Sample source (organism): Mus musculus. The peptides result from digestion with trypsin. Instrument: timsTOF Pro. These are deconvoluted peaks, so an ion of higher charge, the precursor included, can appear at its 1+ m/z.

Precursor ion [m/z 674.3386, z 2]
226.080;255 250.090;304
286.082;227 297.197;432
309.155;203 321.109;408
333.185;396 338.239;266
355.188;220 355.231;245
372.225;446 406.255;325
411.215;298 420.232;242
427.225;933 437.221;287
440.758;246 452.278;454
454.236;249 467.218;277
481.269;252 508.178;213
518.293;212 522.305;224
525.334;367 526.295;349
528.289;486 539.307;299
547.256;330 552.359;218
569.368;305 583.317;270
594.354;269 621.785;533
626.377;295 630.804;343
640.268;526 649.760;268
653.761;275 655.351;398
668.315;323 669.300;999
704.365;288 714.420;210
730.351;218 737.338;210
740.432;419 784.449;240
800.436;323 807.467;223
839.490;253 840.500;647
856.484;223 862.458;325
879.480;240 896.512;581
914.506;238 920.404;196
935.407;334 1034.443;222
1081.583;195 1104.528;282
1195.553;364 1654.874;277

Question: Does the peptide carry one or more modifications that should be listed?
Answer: Yes. To be listed: carbamidomethylation on C13.

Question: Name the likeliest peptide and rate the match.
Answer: ITVVGVGNVGMAC(+57.02)A [0.99]

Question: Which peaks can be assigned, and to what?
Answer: 250.090 -> y2+, 935.407 -> y10+, 569.368 -> b6+, 626.377 -> b7+, 740.432 -> b8+, 839.490 -> b9+, 896.512 -> b10+, 452.278 -> b5-H2O+, 879.480 -> b10-NH3+, 1081.583 -> b12-NH3+

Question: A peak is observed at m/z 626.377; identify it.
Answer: At m/z 626.377: b7+, corresponding to the first 7 residues (ITVVGVG), charge 1+.

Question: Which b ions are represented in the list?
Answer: b6, b7, b8, b9 and b10.

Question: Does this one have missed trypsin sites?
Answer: There are none.